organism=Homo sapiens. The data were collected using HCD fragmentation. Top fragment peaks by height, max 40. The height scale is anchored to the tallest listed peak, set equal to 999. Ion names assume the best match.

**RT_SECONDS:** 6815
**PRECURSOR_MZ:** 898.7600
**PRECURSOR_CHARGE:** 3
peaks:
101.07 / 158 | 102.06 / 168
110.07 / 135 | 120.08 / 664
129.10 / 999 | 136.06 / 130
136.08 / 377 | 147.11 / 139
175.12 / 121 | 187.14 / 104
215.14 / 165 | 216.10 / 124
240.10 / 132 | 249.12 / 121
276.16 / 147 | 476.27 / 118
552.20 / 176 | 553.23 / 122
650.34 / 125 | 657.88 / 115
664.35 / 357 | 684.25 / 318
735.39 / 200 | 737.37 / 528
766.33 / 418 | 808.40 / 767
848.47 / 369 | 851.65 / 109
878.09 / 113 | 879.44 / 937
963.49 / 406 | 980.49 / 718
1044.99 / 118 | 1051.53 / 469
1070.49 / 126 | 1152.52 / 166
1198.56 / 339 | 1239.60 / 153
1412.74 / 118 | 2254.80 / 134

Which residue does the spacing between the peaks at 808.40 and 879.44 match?
Difference 71.04, in line with alanine (A) (residue mass 71.04).

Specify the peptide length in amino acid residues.
Peptide length = 24 residues.

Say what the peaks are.
mz,ion
101.07,immonium Q
102.06,immonium E
120.08,immonium F
129.10,y1-H2O
136.08,immonium Y
147.11,y1
276.16,y2
476.27,y4
650.34,y6
664.35,b5
735.39,b6
737.37,y7
808.40,y8
848.47,b7
879.44,y9
963.49,b8
980.49,y10
1051.53,y11
1198.56,y12
1239.60,b10

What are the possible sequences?
KLC[+57.0215]YVALDFEQEM[+15.9949]ATAASSSSLEK, 99%

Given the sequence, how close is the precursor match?
Against the calculated m/z of 898.7594, the error is +0.6 ppm.